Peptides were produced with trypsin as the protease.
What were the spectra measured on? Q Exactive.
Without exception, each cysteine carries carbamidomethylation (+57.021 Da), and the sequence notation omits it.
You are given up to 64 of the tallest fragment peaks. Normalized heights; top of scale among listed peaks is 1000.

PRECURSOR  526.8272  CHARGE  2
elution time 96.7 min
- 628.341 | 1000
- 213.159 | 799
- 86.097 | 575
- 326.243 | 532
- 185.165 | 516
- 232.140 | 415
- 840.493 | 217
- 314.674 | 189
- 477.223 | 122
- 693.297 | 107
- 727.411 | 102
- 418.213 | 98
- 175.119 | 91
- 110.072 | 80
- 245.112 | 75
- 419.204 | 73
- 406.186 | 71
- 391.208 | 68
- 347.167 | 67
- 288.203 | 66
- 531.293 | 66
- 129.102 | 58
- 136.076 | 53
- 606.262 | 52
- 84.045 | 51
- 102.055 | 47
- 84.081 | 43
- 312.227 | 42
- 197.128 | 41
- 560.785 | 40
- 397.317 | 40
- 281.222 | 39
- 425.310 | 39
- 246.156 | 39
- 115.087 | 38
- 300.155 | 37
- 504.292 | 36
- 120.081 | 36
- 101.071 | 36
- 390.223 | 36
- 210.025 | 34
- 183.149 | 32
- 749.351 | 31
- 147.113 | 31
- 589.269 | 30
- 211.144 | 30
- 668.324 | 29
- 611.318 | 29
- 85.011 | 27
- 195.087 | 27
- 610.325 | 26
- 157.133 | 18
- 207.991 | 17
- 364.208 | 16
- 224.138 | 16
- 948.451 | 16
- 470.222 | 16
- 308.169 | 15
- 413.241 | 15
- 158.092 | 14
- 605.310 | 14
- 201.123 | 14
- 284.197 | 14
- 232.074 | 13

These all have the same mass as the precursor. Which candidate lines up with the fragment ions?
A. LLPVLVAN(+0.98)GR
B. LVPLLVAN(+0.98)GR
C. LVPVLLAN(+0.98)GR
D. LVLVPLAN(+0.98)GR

Final answer: D, LVLVPLAN(+0.98)GR.

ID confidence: 0.99
Assignments:
86.097  imm. L/I
158.092  y1-NH3
175.119  y1
183.149  internal PL-CO
185.165  a2
197.128  internal VP
211.144  internal PL
213.159  b2
232.140  y2
300.155  internal LAN(+0.98)
312.227  internal VLV
314.674  y6++
326.243  b3
347.167  y3
364.208  y7++
397.317  a4
425.310  b4
531.293  y5
611.318  y6-NH3
628.341  y6
727.411  y7
840.493  y8